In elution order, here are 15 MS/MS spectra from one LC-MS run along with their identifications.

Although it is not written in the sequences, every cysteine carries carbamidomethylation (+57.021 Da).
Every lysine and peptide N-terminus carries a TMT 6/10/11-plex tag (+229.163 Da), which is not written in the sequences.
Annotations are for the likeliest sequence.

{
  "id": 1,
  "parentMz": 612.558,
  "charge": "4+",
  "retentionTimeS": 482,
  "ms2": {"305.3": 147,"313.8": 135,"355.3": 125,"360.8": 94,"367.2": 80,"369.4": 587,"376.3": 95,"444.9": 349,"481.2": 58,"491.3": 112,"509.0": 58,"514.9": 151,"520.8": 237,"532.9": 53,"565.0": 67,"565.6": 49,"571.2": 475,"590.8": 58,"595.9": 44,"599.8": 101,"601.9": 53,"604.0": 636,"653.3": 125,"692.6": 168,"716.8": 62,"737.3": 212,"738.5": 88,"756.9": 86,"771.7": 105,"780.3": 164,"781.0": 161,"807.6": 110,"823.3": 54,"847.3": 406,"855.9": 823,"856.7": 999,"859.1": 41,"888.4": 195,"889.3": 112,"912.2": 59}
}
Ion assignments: 376.3 [y1 +K] | 491.3 [y2 +D] | 888.4 [y6] | 444.9 [y6 2+] | 509.0 [y7 2+ +Q] | 692.6 [y10 2+ +TEH] | 756.9 [y11 2+ +E] | 807.6 [y12 2+ +T] | 855.9 [y13 2+ +P] | 571.2 [y13 3+] | 367.2 [b1 +H] | 481.2 [b2 +N] | 305.3 [b3 2+ +Q] | 737.3 [b4 +Q] | 369.4 [b4 2+] | 716.8 [b10 2+] | 780.3 [b11 2+ +Q] | 520.8 [b11 3+] | 653.3 [b15 3+] | 738.5 [b4 M+1] | 889.3 [y6 M+1]
Peptide call: HNQQPTETEHQPGNEDK
Match confidence: 99%
PTMs: only the fixed ones
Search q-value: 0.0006
From protein: Hydrogenase-1 small chain (hyaA, P69739)

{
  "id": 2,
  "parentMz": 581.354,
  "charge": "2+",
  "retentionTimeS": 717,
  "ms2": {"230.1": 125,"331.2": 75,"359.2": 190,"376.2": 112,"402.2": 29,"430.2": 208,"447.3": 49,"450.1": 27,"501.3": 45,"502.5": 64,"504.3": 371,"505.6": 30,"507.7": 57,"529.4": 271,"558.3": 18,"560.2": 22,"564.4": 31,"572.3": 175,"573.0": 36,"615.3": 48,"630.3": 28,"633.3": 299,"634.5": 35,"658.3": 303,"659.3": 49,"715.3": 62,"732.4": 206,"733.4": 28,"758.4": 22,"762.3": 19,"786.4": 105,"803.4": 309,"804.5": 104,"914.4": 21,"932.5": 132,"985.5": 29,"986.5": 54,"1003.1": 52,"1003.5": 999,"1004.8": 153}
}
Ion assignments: 376.2 [y1 +K] | 447.3 [y2 +A] | 504.3 [y3 +G] | 633.3 [y4 +E] | 732.4 [y5 +V] | 803.4 [y6 +A] | 359.2 [b1 +E] | 430.2 [b2 +A] | 529.4 [b3 +V] | 658.3 [b4 +E] | 715.3 [b5 +G] | 786.4 [b6 +A] | 615.3 [y4-H2O] | 331.2 [a1] | 501.3 [a3] | 630.3 [a4] | 758.4 [a6] | 572.3 [precursor-H2O 2+] | 634.5 [y4 M+1] | 659.3 [b4 M+1] | 733.4 [y5 M+1] | 804.5 [y6 M+1]
Peptide call: EAVEGAK
Match confidence: 99%
PTMs: only the fixed ones
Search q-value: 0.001
From protein: KHG/KDPG aldolase (eda, P0A957)

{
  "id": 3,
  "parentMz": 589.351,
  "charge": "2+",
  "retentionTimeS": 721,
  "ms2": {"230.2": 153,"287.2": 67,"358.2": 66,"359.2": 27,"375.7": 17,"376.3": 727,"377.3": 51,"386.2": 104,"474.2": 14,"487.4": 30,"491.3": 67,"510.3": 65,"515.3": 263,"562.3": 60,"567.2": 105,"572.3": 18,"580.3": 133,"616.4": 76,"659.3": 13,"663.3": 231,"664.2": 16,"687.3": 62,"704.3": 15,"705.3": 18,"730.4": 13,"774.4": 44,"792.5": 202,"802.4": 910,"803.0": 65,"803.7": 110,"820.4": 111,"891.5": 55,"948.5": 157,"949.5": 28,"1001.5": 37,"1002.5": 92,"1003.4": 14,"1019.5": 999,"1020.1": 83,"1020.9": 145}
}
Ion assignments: 376.3 [y1 +K] | 491.3 [y2 +D] | 562.3 [y3 +A] | 663.3 [y4 +T] | 792.5 [y5 +E] | 891.5 [y6 +V] | 287.2 [b1 +G] | 386.2 [b2 +V] | 515.3 [b3 +E] | 616.4 [b4 +T] | 687.3 [b5 +A] | 802.4 [b6 +D] | 474.2 [y2-NH3] | 487.4 [a3] | 580.3 [precursor-H2O 2+] | 377.3 [y1 M+1] | 664.2 [y4 M+1]
Peptide call: GVETADK
Match confidence: 99%
PTMs: only the fixed ones
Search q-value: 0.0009
From protein: Ribose import binding protein RbsB (rbsB, P02925)

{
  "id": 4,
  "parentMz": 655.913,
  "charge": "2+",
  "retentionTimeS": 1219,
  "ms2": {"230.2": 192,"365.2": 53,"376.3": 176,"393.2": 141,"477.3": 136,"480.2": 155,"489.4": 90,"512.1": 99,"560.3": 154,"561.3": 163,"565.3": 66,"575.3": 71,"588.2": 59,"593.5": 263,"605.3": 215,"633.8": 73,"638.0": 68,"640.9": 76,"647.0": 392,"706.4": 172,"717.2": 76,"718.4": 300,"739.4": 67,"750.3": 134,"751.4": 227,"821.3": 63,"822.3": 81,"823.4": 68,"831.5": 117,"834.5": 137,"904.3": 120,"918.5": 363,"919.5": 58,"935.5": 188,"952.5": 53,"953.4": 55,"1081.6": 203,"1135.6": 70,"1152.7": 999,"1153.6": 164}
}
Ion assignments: 376.3 [y1 +K] | 477.3 [y2 +T] | 605.3 [y3 +Q] | 718.4 [y4 +I] | 831.5 [y5 +I] | 918.5 [y6 +S] | 393.2 [b1 +Y] | 480.2 [b2 +S] | 593.5 [b3 +I] | 706.4 [b4 +I] | 834.5 [b5 +Q] | 935.5 [b6 +T] | 588.2 [y3-NH3] | 575.3 [b3-H2O] | 365.2 [a1] | 565.3 [a3] | 647.0 [precursor-H2O 2+] | 919.5 [y6 M+1]
Peptide call: YSIIQTK
Match confidence: 99%
PTMs: only the fixed ones
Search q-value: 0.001
From protein: Periplasmic chaperone PpiD (ppiD, P0ADY1)

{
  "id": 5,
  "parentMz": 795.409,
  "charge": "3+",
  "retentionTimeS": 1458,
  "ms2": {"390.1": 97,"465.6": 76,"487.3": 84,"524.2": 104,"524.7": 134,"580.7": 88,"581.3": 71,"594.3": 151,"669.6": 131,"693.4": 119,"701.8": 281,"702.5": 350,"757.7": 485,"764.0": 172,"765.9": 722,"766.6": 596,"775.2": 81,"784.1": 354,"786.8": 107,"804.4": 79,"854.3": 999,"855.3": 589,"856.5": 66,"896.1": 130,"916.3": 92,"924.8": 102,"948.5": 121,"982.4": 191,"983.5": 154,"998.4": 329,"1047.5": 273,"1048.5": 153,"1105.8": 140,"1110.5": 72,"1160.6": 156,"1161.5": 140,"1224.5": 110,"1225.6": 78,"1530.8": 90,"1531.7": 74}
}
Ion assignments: 390.1 [y3 +NTR] | 594.3 [y5 +GF] | 854.3 [y7 +PY] | 982.4 [y8 +Q] | 1110.5 [y9 +Q] | 1224.5 [y10 +N] | 669.6 [y11 2+ +L] | 487.3 [b3 +GTV] | 804.4 [b6 +STE] | 948.5 [b8 +SG] | 1047.5 [b9 +V] | 1160.6 [b10 +L] | 580.7 [b10 2+] | 701.8 [b12 2+ +NQ] | 1530.8 [b13 +Q] | 765.9 [b13 2+] | 896.1 [b15 2+ +PY] | 924.8 [b16 2+ +G] | 998.4 [b17 2+ +F] | 1105.8 [b19 2+ +NT] | 1048.5 [b9 M+1] | 1161.5 [b10 M+1] | 1225.6 [y10 M+1] | 1531.7 [b13 M+1]
Peptide call: GTVSTESGVLNQQPYGFNTR
Match confidence: 99%
PTMs: only the fixed ones
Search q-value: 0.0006
From protein: Peroxiredoxin OsmC (osmC, P0C0L2)

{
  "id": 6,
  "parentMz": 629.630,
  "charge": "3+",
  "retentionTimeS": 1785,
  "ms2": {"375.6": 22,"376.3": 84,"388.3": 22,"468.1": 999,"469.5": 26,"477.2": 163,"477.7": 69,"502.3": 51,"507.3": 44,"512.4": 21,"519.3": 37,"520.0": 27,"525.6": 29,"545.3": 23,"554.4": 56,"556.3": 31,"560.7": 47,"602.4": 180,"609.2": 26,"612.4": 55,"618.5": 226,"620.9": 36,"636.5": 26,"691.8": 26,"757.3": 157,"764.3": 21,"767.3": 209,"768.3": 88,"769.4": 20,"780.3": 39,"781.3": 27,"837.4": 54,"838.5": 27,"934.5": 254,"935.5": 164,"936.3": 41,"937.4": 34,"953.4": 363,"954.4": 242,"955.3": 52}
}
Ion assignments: 376.3 [y4] | 837.4 [y9] | 934.5 [y10 +P] | 468.1 [y10 2+] | 560.7 [y11 2+ +W] | 767.3 [b5] | 953.4 [b6 +W] | 477.2 [b6 2+] | 554.4 [b8 2+ +PG] | 502.3 [y6-H2O] | 768.3 [b5 M+1] | 838.5 [y9 M+1] | 954.4 [b6 M+1]
Peptide call: AGYDMWPGPYGSGGSR
Match confidence: 90%
PTMs: only the fixed ones
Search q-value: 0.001
From protein: L-glyceraldehyde 3-phosphate reductase (gpr, Q8X529)

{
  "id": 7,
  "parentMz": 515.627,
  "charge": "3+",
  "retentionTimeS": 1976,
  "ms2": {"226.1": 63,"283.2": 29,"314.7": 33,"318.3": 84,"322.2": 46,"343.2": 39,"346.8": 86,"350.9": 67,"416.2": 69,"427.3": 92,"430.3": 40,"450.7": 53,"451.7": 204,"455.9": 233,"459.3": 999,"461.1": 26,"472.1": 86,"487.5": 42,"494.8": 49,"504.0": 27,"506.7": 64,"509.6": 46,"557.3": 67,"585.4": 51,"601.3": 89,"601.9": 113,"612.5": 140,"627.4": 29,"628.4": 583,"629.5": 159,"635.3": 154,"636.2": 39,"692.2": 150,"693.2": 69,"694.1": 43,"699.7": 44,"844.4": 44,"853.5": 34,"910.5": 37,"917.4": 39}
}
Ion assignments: 635.3 [y5] | 318.3 [y5 2+] | 692.2 [y6 +G] | 346.8 [y6 2+] | 917.4 [y8 +PQ] | 459.3 [y8 2+] | 494.8 [y9 2+ +A] | 601.9 [y11 2+ +TI] | 343.2 [b1 +I] | 557.3 [b3 +TI] | 628.4 [b4 +A] | 853.5 [b6 +PQ] | 427.3 [b6 2+] | 910.5 [b7 +G] | 455.9 [b7 2+] | 416.2 [a2] | 629.5 [b4 M+1] | 636.2 [y5 M+1] | 693.2 [y6 M+1]
Peptide call: ITIAPQGPEFSR
Match confidence: 90%
PTMs: only the fixed ones
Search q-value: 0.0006
From protein: Oxidoreductase YdhF (ydhF, P76187)

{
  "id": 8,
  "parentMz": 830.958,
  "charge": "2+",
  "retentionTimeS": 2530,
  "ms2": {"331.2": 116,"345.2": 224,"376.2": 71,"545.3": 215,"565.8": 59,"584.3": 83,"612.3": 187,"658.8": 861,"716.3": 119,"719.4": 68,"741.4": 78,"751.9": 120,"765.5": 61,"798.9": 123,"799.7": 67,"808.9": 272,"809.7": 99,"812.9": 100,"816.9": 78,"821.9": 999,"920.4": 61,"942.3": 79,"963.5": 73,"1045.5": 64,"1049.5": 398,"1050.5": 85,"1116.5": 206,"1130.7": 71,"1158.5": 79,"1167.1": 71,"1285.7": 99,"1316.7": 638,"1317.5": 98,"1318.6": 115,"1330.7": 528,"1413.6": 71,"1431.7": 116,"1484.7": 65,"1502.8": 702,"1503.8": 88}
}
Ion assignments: 345.2 [y3 +VAR] | 545.3 [y5 +LS] | 1049.5 [y9] | 1330.7 [y12 +PAI] | 331.2 [b1 +T] | 612.3 [b4 +PAI] | 1116.5 [b8] | 1316.7 [b10 +LS] | 584.3 [a4] | 821.9 [precursor-H2O 2+] | 1050.5 [y9 M+1] | 1317.5 [b10 M+1]
Peptide call: TPAIPYEDLSVAR
Match confidence: 90%
PTMs: only the fixed ones
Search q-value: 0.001
From protein: D-amino acid dehydrogenase (dadA, P0A6J7)

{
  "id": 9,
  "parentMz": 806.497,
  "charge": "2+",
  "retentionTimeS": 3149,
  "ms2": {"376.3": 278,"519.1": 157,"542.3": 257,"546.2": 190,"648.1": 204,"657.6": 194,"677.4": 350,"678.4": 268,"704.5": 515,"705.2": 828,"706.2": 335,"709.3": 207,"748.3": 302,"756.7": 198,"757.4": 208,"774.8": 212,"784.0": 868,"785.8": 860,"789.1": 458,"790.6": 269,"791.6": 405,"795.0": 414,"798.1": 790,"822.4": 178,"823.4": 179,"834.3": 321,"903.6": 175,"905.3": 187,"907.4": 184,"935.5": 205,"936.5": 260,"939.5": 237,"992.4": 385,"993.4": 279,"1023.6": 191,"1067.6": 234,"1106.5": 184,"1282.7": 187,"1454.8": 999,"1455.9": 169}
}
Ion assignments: 376.3 [y1 +K] | 677.4 [y4 +STL] | 790.6 [y5 +L] | 903.6 [y6 +L] | 546.2 [b3 +TSQ] | 709.3 [b4 +Y] | 822.4 [b5 +L] | 935.5 [b6 +L] | 1106.5 [b8-NH3]
Peptide call: TSQYLLSTLK
Match confidence: 99%
PTMs: only the fixed ones
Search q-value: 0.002
From protein: Proline--tRNA ligase (proS, Q8X8W2)

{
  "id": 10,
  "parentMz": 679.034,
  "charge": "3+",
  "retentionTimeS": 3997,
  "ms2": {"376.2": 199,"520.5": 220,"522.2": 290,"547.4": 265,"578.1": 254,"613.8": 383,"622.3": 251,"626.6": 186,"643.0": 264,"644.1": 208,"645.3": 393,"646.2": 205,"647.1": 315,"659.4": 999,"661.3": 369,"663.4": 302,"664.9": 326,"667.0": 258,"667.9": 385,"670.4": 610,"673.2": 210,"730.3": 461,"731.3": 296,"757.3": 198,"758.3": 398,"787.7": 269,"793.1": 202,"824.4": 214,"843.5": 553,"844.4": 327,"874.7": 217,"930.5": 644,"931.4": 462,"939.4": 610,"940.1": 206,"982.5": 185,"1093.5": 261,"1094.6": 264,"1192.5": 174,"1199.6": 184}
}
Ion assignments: 522.2 [y4] | 659.4 [y5 +H] | 730.3 [y6 +A] | 843.5 [y7 +L] | 645.3 [b4] | 758.3 [b5 +I] | 930.5 [b7 +GD] | 1093.5 [b8 +Y] | 547.4 [b8 2+] | 1192.5 [b9 +V] | 757.3 [b12 2+ +LAH] | 793.1 [b13 2+ +A] | 874.7 [b14 2+ +Y] | 673.2 [precursor-H2O 3+] | 646.2 [b4 M+1] | 844.4 [y7 M+1] | 931.4 [b7 M+1]
Peptide call: ESQAIGDYVLAHAYLR
Match confidence: 99%
PTMs: only the fixed ones
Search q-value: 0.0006
From protein: AMP nucleosidase (amn, P0AE13)

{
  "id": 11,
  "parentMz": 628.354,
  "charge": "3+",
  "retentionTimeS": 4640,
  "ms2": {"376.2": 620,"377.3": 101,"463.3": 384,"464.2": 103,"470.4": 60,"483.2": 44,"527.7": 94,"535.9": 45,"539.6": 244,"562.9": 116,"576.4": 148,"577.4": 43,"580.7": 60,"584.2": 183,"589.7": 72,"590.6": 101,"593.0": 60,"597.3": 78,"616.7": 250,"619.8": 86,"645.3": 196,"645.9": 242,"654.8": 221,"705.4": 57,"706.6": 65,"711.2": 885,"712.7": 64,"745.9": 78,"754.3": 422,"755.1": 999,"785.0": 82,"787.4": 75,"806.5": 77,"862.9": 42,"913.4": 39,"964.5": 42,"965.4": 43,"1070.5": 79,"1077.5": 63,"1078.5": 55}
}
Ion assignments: 376.2 [y1 +K] | 463.3 [y2 +S] | 576.4 [y3 +L] | 705.4 [y4 +E] | 806.5 [y5 +T] | 964.5 [b7] | 1077.5 [b8 +I] | 539.6 [b8 2+] | 589.7 [b9 2+ +T] | 654.8 [b10 2+ +E] | 711.2 [b11 2+ +L] | 754.3 [b12 2+ +S] | 645.3 [b10-H2O 2+] | 377.3 [y1 M+1] | 464.2 [y2 M+1] | 577.4 [y3 M+1]
Peptide call: MAFAEQGITELSK
Match confidence: 99%
PTMs: only the fixed ones
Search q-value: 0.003
From protein: Cell division protein FtsZ (ftsZ, P0A9A8)

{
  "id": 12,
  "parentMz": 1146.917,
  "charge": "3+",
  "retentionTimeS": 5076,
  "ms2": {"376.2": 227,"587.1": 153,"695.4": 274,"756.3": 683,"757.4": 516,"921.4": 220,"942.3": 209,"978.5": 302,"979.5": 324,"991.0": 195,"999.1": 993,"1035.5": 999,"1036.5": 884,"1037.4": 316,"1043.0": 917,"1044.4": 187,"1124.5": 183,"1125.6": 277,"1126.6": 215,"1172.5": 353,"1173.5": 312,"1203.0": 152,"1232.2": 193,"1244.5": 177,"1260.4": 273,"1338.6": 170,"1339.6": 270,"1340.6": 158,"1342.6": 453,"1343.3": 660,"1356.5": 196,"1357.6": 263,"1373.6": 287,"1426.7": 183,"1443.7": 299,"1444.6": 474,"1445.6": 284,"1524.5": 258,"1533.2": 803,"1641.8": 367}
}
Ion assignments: 376.2 [y1 +K] | 695.4 [y4 +GFD] | 921.4 [y6 +PE] | 978.5 [y7 +G] | 1035.5 [y8 +G] | 1172.5 [y9 +H] | 587.1 [y9 2+] | 1342.6 [y24 2+] | 756.3 [b4] | 942.3 [b6 +GE] | 1356.5 [b10] | 1443.7 [b11 +S] | 1203.0 [b20 2+] | 1124.5 [b8-H2O] | 1338.6 [b10-H2O] | 1339.6 [b10-NH3] | 1426.7 [b11-NH3] | 1173.5 [y9 M+1] | 1340.6 [b10-NH3 M+1]
Peptide call: YTFDGETVTLSPSQGVNQLHGGPEGFDK
Match confidence: 90%
PTMs: only the fixed ones
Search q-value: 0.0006
From protein: Aldose 1-epimerase (galM, P0A9C3)

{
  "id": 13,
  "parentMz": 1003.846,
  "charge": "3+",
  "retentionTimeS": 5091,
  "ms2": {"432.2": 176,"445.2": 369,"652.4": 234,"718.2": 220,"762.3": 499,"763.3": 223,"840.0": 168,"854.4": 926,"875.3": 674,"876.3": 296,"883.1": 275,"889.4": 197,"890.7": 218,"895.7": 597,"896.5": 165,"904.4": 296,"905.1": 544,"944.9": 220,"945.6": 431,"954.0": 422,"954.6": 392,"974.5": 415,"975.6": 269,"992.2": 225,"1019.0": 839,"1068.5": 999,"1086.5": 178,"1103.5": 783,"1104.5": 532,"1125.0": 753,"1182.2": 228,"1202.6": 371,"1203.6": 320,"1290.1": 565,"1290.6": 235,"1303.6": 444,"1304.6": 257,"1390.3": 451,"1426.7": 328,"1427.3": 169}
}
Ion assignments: 432.2 [y4] | 762.3 [y7 +NTD] | 875.3 [y8 +L] | 974.5 [y9 +V] | 1103.5 [y10 +E] | 1303.6 [y12 +TV] | 889.4 [b6] | 445.2 [b6 2+] | 718.2 [b11 2+] | 954.0 [b16 2+] | 1019.0 [b17 2+ +E] | 1068.5 [b18 2+ +V] | 1125.0 [b19 2+ +L] | 1290.1 [b22 2+ +NTD] | 1086.5 [y10-NH3] | 944.9 [b16-H2O 2+] | 652.4 [b10 2+ or y12 2+] | 854.4 [b14 2+ or y16 2+] | 904.4 [y17 2+ or b15 2+] | 1202.6 [y11 or b9] | 763.3 [y7 M+1] | 876.3 [y8 M+1] | 975.6 [y9 M+1] | 1104.5 [y10 M+1] | 1304.6 [y12 M+1]
Peptide call: AYRPGDVLTTMSGQTVEVLNTDAEGR
Match confidence: 90%
PTMs: only the fixed ones
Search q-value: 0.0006
From protein: Cytosol aminopeptidase (pepA, P68768)

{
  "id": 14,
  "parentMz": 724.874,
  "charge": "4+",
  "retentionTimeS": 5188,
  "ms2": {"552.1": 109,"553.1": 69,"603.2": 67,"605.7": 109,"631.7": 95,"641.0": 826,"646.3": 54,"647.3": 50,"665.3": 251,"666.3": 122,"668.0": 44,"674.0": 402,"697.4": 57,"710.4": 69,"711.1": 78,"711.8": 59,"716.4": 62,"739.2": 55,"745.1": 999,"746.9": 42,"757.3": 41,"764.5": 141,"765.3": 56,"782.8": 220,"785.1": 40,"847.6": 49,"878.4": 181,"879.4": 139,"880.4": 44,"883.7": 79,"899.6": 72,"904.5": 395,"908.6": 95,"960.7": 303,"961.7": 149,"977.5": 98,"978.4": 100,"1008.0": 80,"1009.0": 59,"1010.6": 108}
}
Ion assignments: 552.1 [y4] | 665.3 [y5 +L] | 764.5 [y6 +V] | 878.4 [y7 +N] | 977.5 [y8 +V] | 908.6 [y16 2+] | 716.4 [b6] | 710.4 [b12 2+] | 960.7 [b17 2+] | 666.3 [y5 M+1] | 765.3 [y6 M+1]
Peptide call: TAEGGAEHVQPITGDNIVNVLDDFR
Match confidence: 90%
PTMs: only the fixed ones
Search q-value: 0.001
From protein: Uncharacterized tRNA/rRNA methyltransferase YfiF (yfiF, P0AGJ6)

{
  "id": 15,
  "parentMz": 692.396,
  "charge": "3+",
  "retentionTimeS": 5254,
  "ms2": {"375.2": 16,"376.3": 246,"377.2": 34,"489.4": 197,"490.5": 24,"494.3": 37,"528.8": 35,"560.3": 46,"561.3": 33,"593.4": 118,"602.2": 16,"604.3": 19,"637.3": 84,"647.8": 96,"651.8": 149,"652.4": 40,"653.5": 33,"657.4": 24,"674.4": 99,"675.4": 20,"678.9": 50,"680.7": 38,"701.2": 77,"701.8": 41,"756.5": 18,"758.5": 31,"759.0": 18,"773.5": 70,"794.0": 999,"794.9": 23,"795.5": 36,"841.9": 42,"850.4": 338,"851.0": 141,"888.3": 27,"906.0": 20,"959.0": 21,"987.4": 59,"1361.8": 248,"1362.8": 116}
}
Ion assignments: 376.3 [y1 +K] | 489.4 [y2 +L] | 560.3 [y3 +A] | 674.4 [y4 +N] | 773.5 [y5 +V] | 888.3 [b6] | 987.4 [b7 +V] | 494.3 [b7 2+] | 651.8 [b10 2+ +SEV] | 701.2 [b11 2+ +V] | 758.5 [b12 2+ +N] | 794.0 [b13 2+ +A] | 850.4 [b14 2+ +L] | 657.4 [y4-NH3] | 528.8 [b8-H2O 2+] | 593.4 [b9-H2O 2+] | 377.2 [y1 M+1] | 490.5 [y2 M+1] | 675.4 [y4 M+1]
Peptide call: ESIEEAVSEVVNALK
Match confidence: 99%
PTMs: only the fixed ones
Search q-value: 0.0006
From protein: Energy-dependent translational throttle protein EttA (ettA, P0A9W4)

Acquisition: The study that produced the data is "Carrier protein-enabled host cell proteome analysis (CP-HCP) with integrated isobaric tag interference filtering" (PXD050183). The sample was taken from Escherichia coli. The sample: strain: DH5-alpha; material: cell lysate digest; medium: LB broth. Cleavage enzyme: trypsin. Instrument used: Orbitrap Fusion. Fragmentation used: CID. Fragment tolerance: 0.5 m/z.